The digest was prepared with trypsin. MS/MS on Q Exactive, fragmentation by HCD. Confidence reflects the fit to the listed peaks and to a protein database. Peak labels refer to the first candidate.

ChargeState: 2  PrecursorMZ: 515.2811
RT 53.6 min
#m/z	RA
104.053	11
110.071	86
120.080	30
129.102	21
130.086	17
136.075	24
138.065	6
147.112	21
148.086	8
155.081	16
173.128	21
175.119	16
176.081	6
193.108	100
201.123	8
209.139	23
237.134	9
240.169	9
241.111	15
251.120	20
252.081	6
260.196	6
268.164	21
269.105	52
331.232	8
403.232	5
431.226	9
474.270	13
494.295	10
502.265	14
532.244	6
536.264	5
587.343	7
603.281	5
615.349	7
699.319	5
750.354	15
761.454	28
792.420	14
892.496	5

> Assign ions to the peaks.
110.07 -> H immonium | 269.11 -> b2 | 761.45 -> y7 | 136.08 -> Y immonium | 268.16 -> PGI internal | 129.10 -> y1-H2O | 147.11 -> y1 | 130.09 -> y1-NH3 | 155.08 -> PG internal | 241.11 -> a2 | 502.27 -> PGIYA internal | 104.05 -> M immonium | 494.30 -> y4 | 431.23 -> PGIY internal | 331.23 -> y3 | 615.35 -> PGIYAL internal | 260.20 -> y2 | 536.26 -> b5 | 892.50 -> y8 | 699.32 -> b6

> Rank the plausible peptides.
HMPGIYALK, 0.99

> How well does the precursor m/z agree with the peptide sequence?
Theory gives m/z 515.2811; the error is then -0.1 ppm.

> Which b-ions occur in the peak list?
b2, b5 and b6.

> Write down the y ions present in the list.
y1, y2, y3, y4, y7 and y8.